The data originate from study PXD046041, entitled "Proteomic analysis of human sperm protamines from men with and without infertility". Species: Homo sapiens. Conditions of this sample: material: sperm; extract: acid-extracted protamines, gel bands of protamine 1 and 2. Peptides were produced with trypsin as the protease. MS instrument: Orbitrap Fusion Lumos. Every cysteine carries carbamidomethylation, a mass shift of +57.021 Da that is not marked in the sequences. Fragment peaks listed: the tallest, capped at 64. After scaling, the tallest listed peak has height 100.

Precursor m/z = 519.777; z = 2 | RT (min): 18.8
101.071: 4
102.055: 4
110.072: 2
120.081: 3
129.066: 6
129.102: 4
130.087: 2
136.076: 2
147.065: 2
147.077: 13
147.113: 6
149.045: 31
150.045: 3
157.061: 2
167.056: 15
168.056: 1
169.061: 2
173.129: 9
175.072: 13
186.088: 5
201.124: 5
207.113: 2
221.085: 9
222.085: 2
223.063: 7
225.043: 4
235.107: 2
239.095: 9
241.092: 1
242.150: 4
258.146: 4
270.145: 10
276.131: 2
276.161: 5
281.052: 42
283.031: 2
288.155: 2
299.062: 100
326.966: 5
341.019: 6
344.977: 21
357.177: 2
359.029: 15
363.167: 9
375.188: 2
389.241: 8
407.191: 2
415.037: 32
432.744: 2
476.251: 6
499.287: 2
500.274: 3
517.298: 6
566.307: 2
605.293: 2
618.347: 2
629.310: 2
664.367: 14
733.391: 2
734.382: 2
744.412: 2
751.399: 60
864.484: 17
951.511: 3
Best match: SSISFQIEK (99%)
Formula: C46H75N11O16
Monoisotopic mass: 1037.5393 Da
Explained intensity: 36%
Bonds covered: 7 of 8
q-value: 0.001
From protein: Semenogelin-2 (SEMG2, Q02383)
Species: Homo sapiens
Observed mass: 1037.539 Da
Termini: one end was not made by the enzyme
Fragment ions:
| m/z | ion |
|---|---|
| 147.113 | y1 |
| 389.241 | y3 |
| 517.298 | y4 |
| 664.367 | y5 |
| 751.399 | y6 |
| 864.484 | y7 |
| 432.744 | y7++ |
| 951.511 | y8 |
| 175.072 | b2 |
| 288.155 | b3 |
| 375.188 | b4 |
| 129.102 | y1-H2O |
| 130.087 | y1-NH3 |
| 258.146 | y2-H2O |
| 499.287 | y4-H2O |
| 500.274 | y4-NH3 |
| 733.391 | y6-H2O |
| 157.061 | b2-H2O |
| 270.145 | b3-H2O |
| 357.177 | b4-H2O |
| 147.077 | a2 |
| 363.167 | int. SFQ |
| 476.251 | int. ISFQ |
| 101.071 | Q immonium |
| 102.055 | E immonium |
| 120.081 | F immonium |